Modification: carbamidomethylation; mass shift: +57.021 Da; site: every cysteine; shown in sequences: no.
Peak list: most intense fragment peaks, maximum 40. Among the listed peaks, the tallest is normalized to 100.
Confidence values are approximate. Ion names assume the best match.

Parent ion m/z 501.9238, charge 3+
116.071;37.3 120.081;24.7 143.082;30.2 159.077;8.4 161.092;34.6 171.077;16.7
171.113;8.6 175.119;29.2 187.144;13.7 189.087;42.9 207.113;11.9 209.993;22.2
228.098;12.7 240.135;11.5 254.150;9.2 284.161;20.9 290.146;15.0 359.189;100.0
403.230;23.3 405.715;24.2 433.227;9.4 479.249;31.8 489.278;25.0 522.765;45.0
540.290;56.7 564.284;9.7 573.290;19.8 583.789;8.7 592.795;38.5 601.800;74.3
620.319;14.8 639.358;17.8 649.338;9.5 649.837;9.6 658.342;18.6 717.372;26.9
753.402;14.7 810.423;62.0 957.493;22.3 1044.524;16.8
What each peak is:
| m/z | ion |
|---|---|
| 175.119 | y1 +R |
| 290.146 | y2 +D |
| 403.230 | y3 +L |
| 540.290 | y4 +H |
| 639.358 | y5 +V |
| 753.402 | y6 +N |
| 810.423 | y7 +G |
| 405.715 | y7 2+ |
| 957.493 | y8 +F |
| 479.249 | y8 2+ |
| 1044.524 | y9 +S |
| 522.765 | y9 2+ |
| 573.290 | y10 2+ +T |
| 601.800 | y11 2+ +G |
| 658.342 | y12 2+ +I |
| 189.087 | b2 +ST |
| 359.189 | b4 +IG |
| 564.284 | y10-H2O 2+ |
| 592.795 | y11-H2O 2+ |
| 649.338 | y12-H2O 2+ |
| 171.077 | b2-H2O |
| 284.161 | b3-H2O |
| 161.092 | a2 |
| 159.077 | int GT |
| 171.113 | int IG |
| 120.081 | imm F |
| 649.837 | y12-H2O 2+ M+1 |
Hits:
1) STIGTSFGNVHLDR, probability 0.99
Modified residues: none | Molecular formula: C64H102N20O22 | Calculated mass: 1502.7478 Da | Error: +1.2 ppm | Explained intensity: 77% | From protein: PCNA-interacting partner (PARPBP, Q9NWS1) | Taxon: Homo sapiens | Observed mass: 1502.750 Da | Stretches of unproven order: S1-T2

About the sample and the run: The sample was prepared from Homo sapiens. Proteins were proteolysed with trypsin. MS2 fragmentation method: HCD.